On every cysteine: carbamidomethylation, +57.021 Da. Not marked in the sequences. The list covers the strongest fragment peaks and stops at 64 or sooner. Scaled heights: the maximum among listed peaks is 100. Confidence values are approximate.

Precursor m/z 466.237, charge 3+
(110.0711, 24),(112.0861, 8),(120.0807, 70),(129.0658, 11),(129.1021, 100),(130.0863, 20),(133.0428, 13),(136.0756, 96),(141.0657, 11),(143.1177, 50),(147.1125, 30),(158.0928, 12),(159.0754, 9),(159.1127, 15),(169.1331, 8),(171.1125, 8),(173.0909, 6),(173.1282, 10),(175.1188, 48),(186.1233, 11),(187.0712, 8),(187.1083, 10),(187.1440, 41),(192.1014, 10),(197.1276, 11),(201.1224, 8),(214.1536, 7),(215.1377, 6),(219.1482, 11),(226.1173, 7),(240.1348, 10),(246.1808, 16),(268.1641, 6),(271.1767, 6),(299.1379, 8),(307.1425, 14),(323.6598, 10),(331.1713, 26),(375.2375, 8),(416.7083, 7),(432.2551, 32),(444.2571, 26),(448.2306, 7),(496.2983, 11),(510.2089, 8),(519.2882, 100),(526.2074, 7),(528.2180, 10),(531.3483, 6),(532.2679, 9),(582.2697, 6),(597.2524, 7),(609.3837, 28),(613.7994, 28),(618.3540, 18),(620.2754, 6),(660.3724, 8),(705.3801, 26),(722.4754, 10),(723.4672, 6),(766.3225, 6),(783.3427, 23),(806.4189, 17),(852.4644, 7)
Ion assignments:
519.2882,y(5)
120.0807,immonium F
175.1188,y(1)
432.2551,y(4)
705.3801,y(7)
618.3540,y(6)
133.0428,immonium C(cam)
158.0928,y(1)-17
528.2180,b(5)-17
375.2375,y(3)
112.0861,immonium R-17
852.4644,y(8)
271.1767,y(2)-17
What it could be:
  QCGKAFSVSGSLR [99%]
Elemental formula: C58H97N19O19S
Explained intensity: 30%
Backbone bonds with an ion: 7 of 12
Order not shown by the fragments: Q1-A5, S11-L12

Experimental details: Recorded for this sample: run type: standard. The technique used to fragment the peptides was HCD. These are synthetic peptides, not a digest.